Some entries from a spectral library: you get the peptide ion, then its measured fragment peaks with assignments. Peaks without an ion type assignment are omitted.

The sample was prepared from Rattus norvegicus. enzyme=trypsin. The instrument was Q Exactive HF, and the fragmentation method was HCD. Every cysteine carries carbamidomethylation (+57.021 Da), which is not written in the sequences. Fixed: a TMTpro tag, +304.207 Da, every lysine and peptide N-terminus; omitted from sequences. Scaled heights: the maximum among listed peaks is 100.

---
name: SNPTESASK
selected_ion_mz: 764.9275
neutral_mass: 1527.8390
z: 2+
mz: [506.290, 305.214, 392.247, 451.320, 696.422, 1023.566, 538.353, 833.435, 478.295, 920.464, 364.252, 609.390, 603.343, 825.464, 488.279, 991.502, 704.390, 902.452, 1137.605, 926.511, 415.182, 756.414, 805.437, 973.492, 1078.529]
I: [100, 67, 64, 60, 54, 51, 47, 35, 30, 25, 23, 21, 20, 18, 16, 15, 13, 13, 12, 11, 10, 10, 9, 7, 7]
assignment: ["b2", "intact tag", "b1", "y1", "y4", "y7", "y2", "b5", "a2", "b6", "a1", "y3", "b3", "y5", "b2-H2O", "b7", "b4", "b6-H2O", "y8", "y6", "PTES internal", "parent-NH3²⁺", "a5", "b7-H2O", "b8"]
ID confidence: very high

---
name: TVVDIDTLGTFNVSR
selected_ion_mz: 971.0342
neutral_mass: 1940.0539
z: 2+
mz: [994.531, 406.262, 1222.643, 719.426, 505.330, 305.214, 175.119, 120.081, 947.536, 604.399, 378.267, 1337.671, 780.400, 893.485, 1109.561, 477.336, 1436.736, 487.319, 262.118, 622.330, 262.151, 832.509, 458.235, 245.124, 158.093, 1030.571, 976.518, 475.262, 1535.800, 1048.583, 361.219]
I: [100, 59, 53, 53, 37, 35, 34, 23, 19, 19, 17, 14, 14, 13, 13, 11, 11, 10, 10, 10, 10, 9, 9, 8, 8, 8, 8, 8, 7, 7, 5]
assignment: ["y9", "b1", "y11", "b4", "b2", "intact tag", "y1", "F immonium", "b6", "b3", "a1", "y12", "y7", "y8", "y10", "a2", "y13", "b2-H2O", "FN internal", "y5", "y2", "b5", "y4-NH3", "y2-NH3", "y1-NH3", "b7-H2O", "y9-H2O", "y4", "y14", "b7", "y3"]
ID confidence: very high

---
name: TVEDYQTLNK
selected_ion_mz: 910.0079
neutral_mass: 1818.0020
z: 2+
mz: [749.400, 305.214, 451.320, 406.262, 565.362, 634.373, 1040.522, 505.331, 912.463, 779.494, 678.447, 136.076, 477.335, 884.467, 1123.561, 378.267, 1141.567, 1070.615, 487.319, 606.379, 212.103, 890.527, 1012.526, 548.337, 907.552, 1236.642, 251.103, 292.129, 230.113, 344.145, 1185.645, 889.541, 279.098]
I: [100, 81, 74, 70, 54, 42, 39, 33, 24, 23, 23, 17, 17, 16, 15, 13, 13, 12, 11, 8, 8, 8, 8, 7, 6, 6, 6, 6, 6, 5, 5, 5, 5]
assignment: ["b4", "intact tag", "y1", "b1", "y2", "b3", "b6", "b2", "b5", "y4", "y3", "Y immonium", "a2", "a5", "b7-H2O", "a1", "b7", "y6", "b2-H2O", "a3", "QT-H2O internal", "y5-NH3", "a6", "y2-NH3", "y5", "b8-H2O", "DY-CO internal", "YQ internal", "QT internal", "VED internal", "y7", "y5-H2O", "DY internal"]
ID confidence: very high